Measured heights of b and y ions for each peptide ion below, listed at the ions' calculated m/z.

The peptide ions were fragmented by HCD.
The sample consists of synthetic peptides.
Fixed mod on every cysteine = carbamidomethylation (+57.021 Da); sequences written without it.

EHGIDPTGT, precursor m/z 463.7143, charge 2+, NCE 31
120.07 79 y1
177.09 43 y2
267.11 62 b2
324.13 45 b3
375.19 9 y4
437.21 25 b4
552.24 100 b5
649.29 12 b6
750.34 14 b7
807.36 11 b8

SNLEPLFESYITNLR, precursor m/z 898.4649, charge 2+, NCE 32
175.12 8 y1
202.08 95 b2
288.20 3 y2
315.17 47 b3
402.25 3 y3
444.21 11 b4
503.29 16 y4
541.26 1 b5
616.38 10 y5
654.35 2 b6
676.86 15 y11 2+
779.44 10 y6
801.41 2 b7
866.47 23 y7
995.52 24 y8
1142.58 30 y9
1255.67 7 y10
1352.72 100 y11
1481.76 7 y12
1594.85 1 y13

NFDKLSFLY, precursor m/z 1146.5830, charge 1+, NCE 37
182.08 3 y1
262.12 100 b2
295.17 6 y2
377.15 48 b3
505.24 7 b4
618.32 44 b5
705.36 8 b6

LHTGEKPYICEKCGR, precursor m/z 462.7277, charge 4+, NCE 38
175.12 11 y1
196.59 2 y3 2+
232.14 18 y2
251.15 89 b2
260.64 4 y4 2+
352.20 9 b3
392.17 68 y3
394.85 18 y9 3+
405.17 40 y6 2+
409.22 4 b4
461.72 35 y7 2+
463.74 3 b8 2+
499.57 2 y12 3+
520.27 50 y4
533.25 4 y13 3+
538.26 7 b5
543.25 37 y8 2+
578.94 1 y14 3+
591.77 62 y9 2+
649.31 40 y5
655.82 7 y10 2+
666.36 2 b6
720.34 1 y11 2+
748.85 2 y12 2+
799.38 1 y13 2+
809.34 100 y6
922.42 46 y7
1085.49 20 y8
1182.54 17 y9

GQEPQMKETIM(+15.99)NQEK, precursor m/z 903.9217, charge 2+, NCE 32
147.11 2 y1
186.09 44 b2
276.16 7 y2
315.13 22 b3
404.21 5 y3
518.26 15 y4
665.29 17 y5
671.28 7 b6
746.86 100 y12 2+
778.38 7 y6
799.38 5 b7
811.38 5 y13 2+
879.42 20 y7
928.42 7 b8
1008.47 22 y8
1136.56 20 y9
1142.55 12 b10
1267.60 15 y10
1492.71 15 y12